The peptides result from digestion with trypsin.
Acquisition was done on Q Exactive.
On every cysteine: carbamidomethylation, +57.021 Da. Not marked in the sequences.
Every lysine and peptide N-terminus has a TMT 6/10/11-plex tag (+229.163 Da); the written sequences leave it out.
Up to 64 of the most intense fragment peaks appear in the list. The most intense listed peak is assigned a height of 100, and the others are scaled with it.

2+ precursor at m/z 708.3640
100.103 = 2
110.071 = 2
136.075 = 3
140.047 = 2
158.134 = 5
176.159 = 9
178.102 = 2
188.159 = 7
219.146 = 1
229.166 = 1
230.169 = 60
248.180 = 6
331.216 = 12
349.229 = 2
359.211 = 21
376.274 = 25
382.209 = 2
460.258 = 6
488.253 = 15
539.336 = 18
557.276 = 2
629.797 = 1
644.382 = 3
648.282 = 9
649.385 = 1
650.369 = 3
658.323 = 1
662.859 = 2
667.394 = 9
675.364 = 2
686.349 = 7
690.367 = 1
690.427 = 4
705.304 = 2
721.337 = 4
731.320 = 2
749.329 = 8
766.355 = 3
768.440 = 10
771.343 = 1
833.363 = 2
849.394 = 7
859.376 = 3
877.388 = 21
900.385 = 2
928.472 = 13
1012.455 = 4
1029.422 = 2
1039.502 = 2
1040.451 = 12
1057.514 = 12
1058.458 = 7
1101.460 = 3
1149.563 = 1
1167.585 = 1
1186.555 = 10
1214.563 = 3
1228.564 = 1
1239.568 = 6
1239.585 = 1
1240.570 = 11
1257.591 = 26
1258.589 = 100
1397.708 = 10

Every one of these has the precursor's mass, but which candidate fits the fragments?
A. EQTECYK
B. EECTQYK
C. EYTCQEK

B
Per candidate, the matched b and y ions number 6 for A, 12 for B and 4 for C.

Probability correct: 0.99
Matched peaks: y1 = 376.274 | y2 = 539.336 | y3 = 667.394 | y4 = 768.440 | y5 = 928.472 | y6 = 1057.514 | b1 = 359.211 | b2 = 488.253 | b3 = 648.282 | b4 = 749.329 | b5 = 877.388 | b6 = 1040.451 | y3-H2O = 649.385 | y3-NH3 = 650.369 | y6-H2O = 1039.502 | b4-H2O = 731.320 | b5-H2O = 859.376 | a1 = 331.216 | a2 = 460.258 | a4 = 721.337 | a5 = 849.394 | a6 = 1012.455 | Y immonium = 136.075 | whole tag = 230.169